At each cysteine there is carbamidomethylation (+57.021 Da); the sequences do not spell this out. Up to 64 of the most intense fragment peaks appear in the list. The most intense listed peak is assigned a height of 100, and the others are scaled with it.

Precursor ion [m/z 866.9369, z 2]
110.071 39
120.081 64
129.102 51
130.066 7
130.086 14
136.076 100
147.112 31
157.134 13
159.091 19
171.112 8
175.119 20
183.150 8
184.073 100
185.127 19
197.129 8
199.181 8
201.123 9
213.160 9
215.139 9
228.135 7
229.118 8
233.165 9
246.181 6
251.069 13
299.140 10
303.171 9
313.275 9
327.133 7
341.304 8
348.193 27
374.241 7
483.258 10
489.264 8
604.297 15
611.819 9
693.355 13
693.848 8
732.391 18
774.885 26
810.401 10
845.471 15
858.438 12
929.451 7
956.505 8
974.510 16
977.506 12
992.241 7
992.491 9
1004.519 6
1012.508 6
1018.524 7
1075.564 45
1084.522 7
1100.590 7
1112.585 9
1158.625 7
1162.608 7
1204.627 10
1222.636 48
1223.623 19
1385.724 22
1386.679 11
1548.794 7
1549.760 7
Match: LAYYFTELKDDQVK
Posterior probability: 90%
Next best: none close
Modified residues: none; Monoisotopic mass: 1731.8720 Da; Share of listed intensity explained: 57%; Backbone bonds with an ion: 13 of 13; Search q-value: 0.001; Observed mass: 1731.859 Da; Order not shown by the fragments: none
Peaks accounted for: {"imm(F)": 120.081, "y1-H2O": 129.102, "y1-NH3": 130.086, "imm(Y)": 136.076, "y1": 147.112, "a2": 157.134, "b2": 185.127, "int. QV": 228.135, "y2": 246.181, "int. YY-CO": 299.140, "int. YY": 327.133, "b3": 348.193, "y3": 374.241, "y4": 489.264, "y5": 604.297, "y10 2+": 611.819, "y11 2+": 693.355, "y6": 732.391, "y12 2+": 774.885, "y13 2+": 810.401, "y7": 845.471, "prec-NH3 2+": 858.438, "y8-H2O": 956.505, "y8": 974.510, "y9": 1075.564, "b9-NH3": 1112.585, "y10-H2O": 1204.627, "y10": 1222.636}

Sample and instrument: The study covers Homo sapiens and Mus musculus. Recorded for this sample: strain: C57BL/6; material: cerebellum; genotype: Sacs knockout; extract: whole tissue lysate (8 M urea); method: Orbitrap Exploris 480. Protein digestion was performed with trypsin. The peptide ions were fragmented by HCD.